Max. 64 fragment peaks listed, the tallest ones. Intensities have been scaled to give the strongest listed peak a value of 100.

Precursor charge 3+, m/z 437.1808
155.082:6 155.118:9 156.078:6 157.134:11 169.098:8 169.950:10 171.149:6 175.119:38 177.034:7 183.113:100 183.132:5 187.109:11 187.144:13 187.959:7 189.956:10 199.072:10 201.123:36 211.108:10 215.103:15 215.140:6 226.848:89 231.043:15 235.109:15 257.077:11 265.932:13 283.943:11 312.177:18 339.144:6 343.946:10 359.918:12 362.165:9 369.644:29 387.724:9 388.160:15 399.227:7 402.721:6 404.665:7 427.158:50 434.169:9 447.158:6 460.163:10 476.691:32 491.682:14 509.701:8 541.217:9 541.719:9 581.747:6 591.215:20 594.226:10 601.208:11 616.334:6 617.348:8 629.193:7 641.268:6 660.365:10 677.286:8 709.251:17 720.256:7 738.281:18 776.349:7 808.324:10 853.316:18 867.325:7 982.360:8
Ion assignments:
175.12,y1 +R
312.18,y2 +H
720.26,y3 +C(+305.07)
867.33,y4 +F
434.17,y4++
982.36,y5 +D
491.68,y5++
541.22,y6++ +V
581.75,y7-H2O++
211.11,b2-H2O
201.12,a2
541.72,y6++ 13C
Proposed peptide: EVVDFC(+305.07)HR
Posterior probability: 90%
Modified residues: glutathionylation on C6
Mass error: -1.6 ppm
Share of listed intensity explained: 18%
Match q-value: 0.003
Organism: Escherichia coli

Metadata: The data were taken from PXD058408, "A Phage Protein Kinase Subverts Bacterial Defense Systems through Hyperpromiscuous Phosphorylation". Source species: Escherichia coli. The study asks how the T7 phage kinase (T7K, gene 0.7) counteracts bacterial defences, using phosphoproteomics of E. coli infected with wild-type T7 and kinase mutants, other phages, or carrying defence systems. The design includes uninfected controls, kinase knockout and catalytic-dead T7 mutants, time courses, and three biological replicates per infection state. Experimental condition: material: cells. The sample was digested using trypsin. Fragmented using HCD.